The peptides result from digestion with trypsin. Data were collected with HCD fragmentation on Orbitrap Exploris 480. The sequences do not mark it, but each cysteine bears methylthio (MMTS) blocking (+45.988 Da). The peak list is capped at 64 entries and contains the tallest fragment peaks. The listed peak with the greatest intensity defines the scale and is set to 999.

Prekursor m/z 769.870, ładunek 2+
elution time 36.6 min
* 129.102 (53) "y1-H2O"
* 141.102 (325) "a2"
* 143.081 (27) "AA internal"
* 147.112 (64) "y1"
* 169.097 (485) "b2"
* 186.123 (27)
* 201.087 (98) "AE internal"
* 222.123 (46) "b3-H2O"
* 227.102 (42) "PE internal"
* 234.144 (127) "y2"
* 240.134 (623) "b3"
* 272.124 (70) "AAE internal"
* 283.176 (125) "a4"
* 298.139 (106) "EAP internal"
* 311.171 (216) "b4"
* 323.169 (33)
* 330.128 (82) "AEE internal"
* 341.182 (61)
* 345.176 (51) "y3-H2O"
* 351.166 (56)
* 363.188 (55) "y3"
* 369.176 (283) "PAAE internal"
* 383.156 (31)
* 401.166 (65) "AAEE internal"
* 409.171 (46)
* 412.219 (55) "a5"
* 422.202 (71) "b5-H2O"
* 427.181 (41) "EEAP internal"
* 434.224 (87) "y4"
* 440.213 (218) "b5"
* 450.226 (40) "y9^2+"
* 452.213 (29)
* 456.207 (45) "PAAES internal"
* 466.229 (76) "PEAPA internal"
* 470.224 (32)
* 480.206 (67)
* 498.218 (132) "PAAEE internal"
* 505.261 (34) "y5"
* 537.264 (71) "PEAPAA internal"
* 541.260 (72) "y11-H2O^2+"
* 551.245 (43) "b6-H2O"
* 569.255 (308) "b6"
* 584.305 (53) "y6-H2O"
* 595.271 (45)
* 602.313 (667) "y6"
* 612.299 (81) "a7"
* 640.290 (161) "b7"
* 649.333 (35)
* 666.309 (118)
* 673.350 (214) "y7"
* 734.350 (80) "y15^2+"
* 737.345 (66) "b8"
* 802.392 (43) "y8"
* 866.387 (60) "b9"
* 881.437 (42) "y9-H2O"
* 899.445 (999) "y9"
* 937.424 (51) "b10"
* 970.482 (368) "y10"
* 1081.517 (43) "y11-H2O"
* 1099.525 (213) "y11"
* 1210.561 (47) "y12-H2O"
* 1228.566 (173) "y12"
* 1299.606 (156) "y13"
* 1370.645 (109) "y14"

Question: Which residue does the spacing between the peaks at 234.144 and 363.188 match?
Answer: The match is glutamate (E): gap 129.044, residue mass 129.043.

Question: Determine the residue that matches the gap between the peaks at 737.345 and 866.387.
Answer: Measured gap 129.042 versus residue mass 129.043: a match to glutamate (E).

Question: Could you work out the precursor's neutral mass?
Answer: 1537.725 Da, from (m/z − 1.00728) × 2.

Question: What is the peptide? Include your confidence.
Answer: {"APAAEEAPEAPAAESK": 0.99}

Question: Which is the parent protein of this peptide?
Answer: Globin domain-containing protein (AXG93_1112s1240, A0A176WAI3), residues 254 to 269; the same sequence is also encoded elsewhere (other genes: 1).

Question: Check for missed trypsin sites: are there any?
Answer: No missed sites.

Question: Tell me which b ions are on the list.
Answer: b2, b3, b4, b5, b6, b7, b8, b9 and b10.